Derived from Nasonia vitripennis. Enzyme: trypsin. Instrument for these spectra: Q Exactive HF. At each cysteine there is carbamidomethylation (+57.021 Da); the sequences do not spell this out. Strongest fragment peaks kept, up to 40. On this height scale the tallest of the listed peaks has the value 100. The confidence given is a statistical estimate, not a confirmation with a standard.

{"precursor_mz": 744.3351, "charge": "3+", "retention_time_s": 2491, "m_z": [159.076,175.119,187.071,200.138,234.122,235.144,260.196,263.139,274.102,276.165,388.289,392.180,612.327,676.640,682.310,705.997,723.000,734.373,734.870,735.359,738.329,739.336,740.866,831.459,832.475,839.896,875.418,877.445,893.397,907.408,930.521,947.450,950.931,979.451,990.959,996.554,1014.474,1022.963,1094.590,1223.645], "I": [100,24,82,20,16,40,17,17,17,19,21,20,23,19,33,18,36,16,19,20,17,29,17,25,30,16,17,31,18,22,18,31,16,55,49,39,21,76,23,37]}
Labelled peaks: a2 at 159.076, b2 at 187.071, y17^2 at 1022.963, y16^2 at 979.451, y17-64^2 at 990.959, parent-64^3 at 723.000, y17^3 at 682.310, y16-64^2 at 947.450, y7 at 877.445, y14^2 at 907.408, y3 at 388.289, y2 at 260.196, y14-64^2 at 875.418, y11^2 at 740.866, parent-18^3 at 738.329, b3 at 274.102, y15^2 at 950.931
Putative peptide: DASGSAM[+15.9949]DRYFHNEMDKLK
How sure: 90%
Formula: C93H143N27O33S2 | Error: +2.3 ppm | Protein: Inosine-5'-monophosphate dehydrogenase (A0A7M7T9R4) | Species: Nasonia vitripennis | Neutral mass: 2229.983 Da | Order not fixed by the main ion series: D1-A2, A6-D8, R9-H12, N13-D16, L18-K19